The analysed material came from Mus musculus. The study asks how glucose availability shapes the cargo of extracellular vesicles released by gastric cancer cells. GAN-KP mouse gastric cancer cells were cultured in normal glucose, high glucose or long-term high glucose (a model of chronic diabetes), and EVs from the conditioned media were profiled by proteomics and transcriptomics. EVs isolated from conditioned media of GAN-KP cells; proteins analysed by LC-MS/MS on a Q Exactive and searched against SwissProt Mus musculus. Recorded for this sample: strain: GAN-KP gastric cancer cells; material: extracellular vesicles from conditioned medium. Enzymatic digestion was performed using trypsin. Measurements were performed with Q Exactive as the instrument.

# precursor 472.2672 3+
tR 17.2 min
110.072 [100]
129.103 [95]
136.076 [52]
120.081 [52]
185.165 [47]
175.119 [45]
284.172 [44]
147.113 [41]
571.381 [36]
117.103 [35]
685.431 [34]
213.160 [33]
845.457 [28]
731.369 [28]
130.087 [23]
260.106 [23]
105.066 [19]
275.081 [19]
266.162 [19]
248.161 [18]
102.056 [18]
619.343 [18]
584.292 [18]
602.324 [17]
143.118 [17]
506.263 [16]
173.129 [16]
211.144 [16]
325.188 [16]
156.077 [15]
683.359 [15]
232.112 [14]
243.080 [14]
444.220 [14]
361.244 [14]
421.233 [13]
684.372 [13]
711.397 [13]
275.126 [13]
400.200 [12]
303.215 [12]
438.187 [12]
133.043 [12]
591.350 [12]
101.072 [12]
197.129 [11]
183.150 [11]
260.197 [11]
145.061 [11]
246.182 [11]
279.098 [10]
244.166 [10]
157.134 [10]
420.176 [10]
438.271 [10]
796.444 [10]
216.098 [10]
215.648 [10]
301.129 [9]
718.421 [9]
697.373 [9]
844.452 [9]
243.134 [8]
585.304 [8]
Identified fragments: y(1) +K = 147.113 | y(2) +H = 284.172 | y(3) +H = 421.233 | y(4) +Y = 584.292 | y(5) +V = 683.359 | y(6) +L = 796.444 | b(4) = 506.263 | b(5) +I = 619.343 | y(1)-H2O = 129.103 | y(1)-NH3 = 130.087 | y(2)-H2O = 266.162 | y(9)-H2O^2 = 585.304 | b(2)-NH3 = 211.144 | b(3)-H2O = 325.188 | b(5)-NH3 = 602.324 | a(5) = 591.350 | internal VYH = 400.200 | internal YHH = 438.187 | immonium H = 110.072 | immonium Y = 136.076
Likeliest peptide: KVDYILVYHHK (0.99)
PTMs: none
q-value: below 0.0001
Organism: Mus musculus
Neutral mass: 1413.780 Da